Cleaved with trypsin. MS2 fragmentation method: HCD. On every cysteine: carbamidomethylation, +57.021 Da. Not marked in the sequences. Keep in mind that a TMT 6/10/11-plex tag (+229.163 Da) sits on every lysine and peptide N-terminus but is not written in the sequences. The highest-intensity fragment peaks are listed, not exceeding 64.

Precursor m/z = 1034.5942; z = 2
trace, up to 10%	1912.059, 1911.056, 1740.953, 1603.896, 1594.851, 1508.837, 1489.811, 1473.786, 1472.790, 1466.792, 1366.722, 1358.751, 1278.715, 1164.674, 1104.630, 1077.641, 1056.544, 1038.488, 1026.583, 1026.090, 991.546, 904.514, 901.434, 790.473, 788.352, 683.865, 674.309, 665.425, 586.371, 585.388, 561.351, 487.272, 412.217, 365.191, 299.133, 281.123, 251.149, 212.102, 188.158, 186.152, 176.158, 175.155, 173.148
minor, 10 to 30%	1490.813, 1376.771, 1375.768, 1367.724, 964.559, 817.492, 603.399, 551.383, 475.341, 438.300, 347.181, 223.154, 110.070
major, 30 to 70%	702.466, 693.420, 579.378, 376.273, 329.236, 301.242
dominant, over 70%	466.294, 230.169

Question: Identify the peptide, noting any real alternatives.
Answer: VHINPNSLFDVQVK
Confidence: firm, 99%

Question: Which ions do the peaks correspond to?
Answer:
- 466.294: b(2)
- 230.169: intact tag
- 329.236: b(1)
- 693.420: b(4)
- 376.273: y(1)
- 702.466: y(4)
- 579.378: b(3)
- 301.242: a(1)
- 603.399: y(3)
- 110.070: immonium H
- 475.341: y(2)
- 438.300: a(2)
- 1376.771: y(10) M+1
- 1375.768: y(10)
- 817.492: y(5)
- 964.559: y(6)
- 551.383: a(3)
- 223.154: int. HI-CO
- 1490.813: y(11) M+1
- 1367.724: b(10) M+1
- 1366.722: b(10)
- 665.425: a(4)
- 674.309: int. PNSLFD
- 1489.811: y(11)
- 365.191: int. HIN
- 251.149: int. HI
- 1077.641: y(7)
- 1164.674: y(8)
- 299.133: int. PNS
- 586.371: y(3)-NH3
- 212.102: int. NP
- 1026.583: prec-NH3++ M+1
- 904.514: b(6)
- 1026.090: prec-NH3++
- 683.865: b(10)++
- 487.272: b(7)-H2O++
- 1358.751: y(10)-NH3
- 1473.786: y(11)-NH3 M+1
- 790.473: b(5)
- 991.546: b(7)
- 1278.715: y(9)
- 1472.790: y(11)-NH3
- 1104.630: b(8)
- 281.123: int. PNS-H2O
- 412.217: int. PNSL
- 585.388: y(3)-H2O

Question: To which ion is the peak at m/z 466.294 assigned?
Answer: mz=466.294; ion=b(2); description=the first 2 residues (VH), charge 1+

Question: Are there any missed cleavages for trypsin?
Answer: No site was missed.

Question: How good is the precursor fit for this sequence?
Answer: The calculated m/z equals 1034.6014; accordingly, the error equals -7.0 ppm.

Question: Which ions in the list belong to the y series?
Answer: y1, y2, y3, y4, y5, y6, y7, y8, y9, y10 and y11.